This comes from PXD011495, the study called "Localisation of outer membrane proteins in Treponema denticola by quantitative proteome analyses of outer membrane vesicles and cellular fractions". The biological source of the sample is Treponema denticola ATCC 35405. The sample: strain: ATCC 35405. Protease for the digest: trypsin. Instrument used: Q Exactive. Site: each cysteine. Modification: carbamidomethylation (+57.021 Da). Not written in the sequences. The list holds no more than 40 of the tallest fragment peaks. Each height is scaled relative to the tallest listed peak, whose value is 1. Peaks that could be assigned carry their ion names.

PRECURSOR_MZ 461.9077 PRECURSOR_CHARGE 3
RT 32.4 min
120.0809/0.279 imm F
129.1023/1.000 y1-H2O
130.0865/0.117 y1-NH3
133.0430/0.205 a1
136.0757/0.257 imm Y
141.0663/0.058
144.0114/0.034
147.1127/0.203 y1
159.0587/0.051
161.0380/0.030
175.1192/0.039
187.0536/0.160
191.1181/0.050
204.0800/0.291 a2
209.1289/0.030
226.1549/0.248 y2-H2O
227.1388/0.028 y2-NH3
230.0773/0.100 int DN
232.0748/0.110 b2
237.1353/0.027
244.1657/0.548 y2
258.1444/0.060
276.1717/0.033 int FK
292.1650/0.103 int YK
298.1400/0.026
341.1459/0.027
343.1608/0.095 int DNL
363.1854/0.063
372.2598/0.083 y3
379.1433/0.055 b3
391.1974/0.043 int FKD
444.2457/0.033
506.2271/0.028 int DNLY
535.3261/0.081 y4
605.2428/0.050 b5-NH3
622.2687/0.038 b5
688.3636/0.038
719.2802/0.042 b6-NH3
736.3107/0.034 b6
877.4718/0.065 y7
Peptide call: CAFKDNLYKPK [99%]
Chemical formula: C63H98N16O17S | Mass error: -0.3 ppm | Explained intensity: 85% | Bonds covered: 9 of 10 | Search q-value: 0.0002 | Source protein: Cytoplasmic filament protein A (cfpA, Q73PF7) | Protein positions: 191-201 | Protein's organism: Treponema denticola